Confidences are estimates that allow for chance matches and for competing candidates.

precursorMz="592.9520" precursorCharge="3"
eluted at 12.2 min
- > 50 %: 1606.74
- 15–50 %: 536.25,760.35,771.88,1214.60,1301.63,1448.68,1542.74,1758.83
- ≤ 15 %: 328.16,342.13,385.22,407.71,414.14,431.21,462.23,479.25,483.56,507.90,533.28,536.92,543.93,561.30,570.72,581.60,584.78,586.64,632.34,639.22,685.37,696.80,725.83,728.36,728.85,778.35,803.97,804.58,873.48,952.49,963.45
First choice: GISAM[+15.9949]SPEDLGAAKEER (confidence 99%)
Modified residues: oxidation on M5 | Formula: C72H121N21O29S | Calculated mass: 1775.8360 Da | Matched intensity: 59% | Measured neutral mass: 1775.834 Da | Residues the ladder does not order: G1-I2, P7-D9, L10-A12, K14-R17
Peak identities:
| m/z | ion |
|---|---|
| 561.30 | y4+ |
| 632.34 | y5+ |
| 873.48 | y8+ |
| 1214.60 | y11+ |
| 1301.63 | y12+ |
| 1448.68 | y13+ |
| 760.35 | y14++ |
| 1606.74 | y15+ |
| 536.25 | y15+++ |
| 685.37 | y6-H2O+ |
| 1542.74 | y15-CH4SO+ |
| 728.36 | b15-H2O++ |
| 728.85 | b15-NH3++ |

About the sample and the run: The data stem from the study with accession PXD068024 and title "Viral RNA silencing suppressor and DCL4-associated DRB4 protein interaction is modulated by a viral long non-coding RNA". Sample from Nicotiana benthamiana. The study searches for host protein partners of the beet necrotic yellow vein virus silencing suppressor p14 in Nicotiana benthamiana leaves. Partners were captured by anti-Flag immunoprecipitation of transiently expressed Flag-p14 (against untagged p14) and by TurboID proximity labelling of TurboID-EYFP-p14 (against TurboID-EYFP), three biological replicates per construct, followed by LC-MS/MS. Agroinfiltrated leaves; biotin 200 µM for 6 h; RIPA lysis, desalting, streptavidin bead enrichment, on-bead trypsin digestion; nanoElute 2 with timsTOF Pro 2, DDA. Anti-Flag immunoprecipitation runs on Q Exactive Plus. Sample conditions: material: leaf; treatment: TurboID-EYFP-p14 (bait); extract: streptavidin enrichment of biotinylated proteins; dose: 200 µM biotin; time: 40 h post-infiltration plus 6 h biotin; method: timsTOF Pro 2, DDA. Cleaved with trypsin.